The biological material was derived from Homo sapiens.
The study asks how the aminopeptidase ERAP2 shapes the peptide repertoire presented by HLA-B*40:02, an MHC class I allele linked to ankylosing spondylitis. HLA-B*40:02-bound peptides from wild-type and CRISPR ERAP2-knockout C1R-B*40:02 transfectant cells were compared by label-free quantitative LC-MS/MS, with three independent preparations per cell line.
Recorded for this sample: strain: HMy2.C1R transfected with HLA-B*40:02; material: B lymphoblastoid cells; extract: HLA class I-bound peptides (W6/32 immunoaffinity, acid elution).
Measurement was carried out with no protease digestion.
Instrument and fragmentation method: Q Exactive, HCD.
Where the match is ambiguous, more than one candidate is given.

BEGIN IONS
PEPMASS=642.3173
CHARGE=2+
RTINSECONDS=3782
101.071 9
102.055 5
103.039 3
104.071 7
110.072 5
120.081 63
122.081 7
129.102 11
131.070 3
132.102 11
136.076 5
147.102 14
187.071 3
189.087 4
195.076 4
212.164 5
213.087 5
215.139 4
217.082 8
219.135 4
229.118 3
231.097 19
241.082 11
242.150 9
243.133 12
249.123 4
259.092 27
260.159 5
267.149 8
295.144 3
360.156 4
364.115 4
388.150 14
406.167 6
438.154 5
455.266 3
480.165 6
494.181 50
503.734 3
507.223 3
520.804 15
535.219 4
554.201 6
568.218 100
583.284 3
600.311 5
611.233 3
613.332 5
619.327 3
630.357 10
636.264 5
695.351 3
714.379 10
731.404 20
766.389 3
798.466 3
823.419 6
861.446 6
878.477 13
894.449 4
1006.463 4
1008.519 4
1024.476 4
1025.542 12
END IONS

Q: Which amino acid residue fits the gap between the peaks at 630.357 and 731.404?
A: Taking the difference yields 101.047, in agreement with threonine (T), residue mass 101.048.

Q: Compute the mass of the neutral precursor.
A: That works out to 1282.620 Da: (m/z − 1.00728) × 2.

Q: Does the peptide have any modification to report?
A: No reportable modification.

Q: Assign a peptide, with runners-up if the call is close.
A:
#1 EEFFTKNQQL: 99%

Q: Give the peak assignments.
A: 132.102 y1, 260.159 y2, 630.357 y5, 731.404 y6, 878.477 y7, 1025.542 y8, 259.092 b2, 1024.476 b8, 242.150 y2-H2O, 243.133 y2-NH3, 613.332 y5-NH3, 714.379 y6-NH3, 861.446 y7-NH3, 1008.519 y8-NH3, 241.082 b2-H2O, 388.150 b3-H2O, 535.219 b4-H2O, 636.264 b5-H2O, 1006.463 b8-H2O, 503.734 b8-H2O 2+, 102.055 a1, 231.097 a2, 249.123 int FT, 267.149 int FF-CO, 295.144 int FF, 101.071 Imm-Q, 120.081 Imm-F

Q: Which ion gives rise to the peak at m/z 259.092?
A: At m/z 259.092 the ion is b2, which denotes the first 2 residues (EE), charge 1+.

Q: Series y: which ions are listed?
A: y1, y2, y5, y6, y7 and y8.

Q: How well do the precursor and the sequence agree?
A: By calculation the m/z is 642.3170, which means an error of +0.5 ppm.